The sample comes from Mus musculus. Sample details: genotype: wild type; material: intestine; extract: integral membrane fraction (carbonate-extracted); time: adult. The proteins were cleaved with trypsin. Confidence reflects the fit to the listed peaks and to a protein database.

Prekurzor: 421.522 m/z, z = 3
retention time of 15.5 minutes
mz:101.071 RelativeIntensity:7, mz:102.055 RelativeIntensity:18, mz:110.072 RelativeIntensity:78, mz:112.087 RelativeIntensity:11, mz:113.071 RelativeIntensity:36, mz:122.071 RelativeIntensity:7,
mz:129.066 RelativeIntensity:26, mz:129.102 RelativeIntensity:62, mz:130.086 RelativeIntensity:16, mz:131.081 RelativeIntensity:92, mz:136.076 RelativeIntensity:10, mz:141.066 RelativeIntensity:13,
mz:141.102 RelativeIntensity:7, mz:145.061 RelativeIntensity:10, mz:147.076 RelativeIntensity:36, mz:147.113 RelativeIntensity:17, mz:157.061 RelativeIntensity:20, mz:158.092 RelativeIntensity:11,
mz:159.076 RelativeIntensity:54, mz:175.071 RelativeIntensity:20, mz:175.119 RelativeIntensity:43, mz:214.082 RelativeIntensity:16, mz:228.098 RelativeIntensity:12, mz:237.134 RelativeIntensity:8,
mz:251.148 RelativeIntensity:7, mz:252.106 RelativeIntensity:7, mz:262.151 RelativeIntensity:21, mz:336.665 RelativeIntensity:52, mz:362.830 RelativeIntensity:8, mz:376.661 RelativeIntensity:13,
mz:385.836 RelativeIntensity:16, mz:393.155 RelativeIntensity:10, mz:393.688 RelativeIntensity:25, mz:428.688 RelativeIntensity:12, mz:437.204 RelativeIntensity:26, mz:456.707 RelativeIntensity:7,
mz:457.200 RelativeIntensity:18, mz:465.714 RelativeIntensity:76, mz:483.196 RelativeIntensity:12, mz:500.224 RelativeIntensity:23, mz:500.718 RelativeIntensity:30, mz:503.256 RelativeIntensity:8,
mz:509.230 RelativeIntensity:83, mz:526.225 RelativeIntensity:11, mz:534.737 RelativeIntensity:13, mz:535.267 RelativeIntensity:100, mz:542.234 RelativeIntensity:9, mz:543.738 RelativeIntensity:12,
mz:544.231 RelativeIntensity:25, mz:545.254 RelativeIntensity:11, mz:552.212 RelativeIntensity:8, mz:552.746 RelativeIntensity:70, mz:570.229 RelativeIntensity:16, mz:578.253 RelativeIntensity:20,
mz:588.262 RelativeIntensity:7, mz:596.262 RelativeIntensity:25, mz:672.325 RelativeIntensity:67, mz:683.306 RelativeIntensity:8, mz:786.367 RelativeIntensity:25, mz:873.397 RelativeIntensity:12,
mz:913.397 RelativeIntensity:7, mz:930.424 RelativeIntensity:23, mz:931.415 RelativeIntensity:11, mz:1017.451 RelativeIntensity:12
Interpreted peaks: [(110.072, "imm(H)"), (112.087, "imm(R-NH3)"), (131.081, "a2"), (141.066, "b2-H2O"), (145.061, "int(SG)"), (147.076, "int(SS-CO)"), (157.061, "int(SS-H2O)"), (158.092, "y1-NH3"), (159.076, "b2"), (175.071, "int(SS)"), (175.119, "y1"), (228.098, "b3-H2O"), (251.148, "int(HI)"), (262.151, "y2"), (336.665, "y5++"), (393.688, "y6++"), (428.688, "y7-NH3++"), (437.204, "y7++"), (456.707, "y8-H2O++"), (457.200, "y8-NH3++"), (465.714, "y8++"), (500.224, "y9-H2O++"), (500.718, "y9-NH3++"), (509.230, "y9++"), (535.267, "y4"), (543.738, "y10-H2O++"), (544.231, "y10-NH3++"), (552.746, "y10++"), (596.262, "y11++"), (672.325, "y5"), (786.367, "y6"), (873.397, "y7"), (913.397, "y8-NH3"), (930.424, "y8"), (1017.451, "y9")]
Proposed sequence: ASSSGSNHIC(cam)SR
Assignment confidence: 0.99
Next best: none
Mods: carbamidomethylation on C10; Elemental formula: C47H79N19O20S; Monoisotopic mass: 1261.5469 Da; Share of listed intensity explained: 74%; Backbone bonds with an ion: 10 of 11; Protein's organism: Mus musculus; Order taken from the database: I9-C10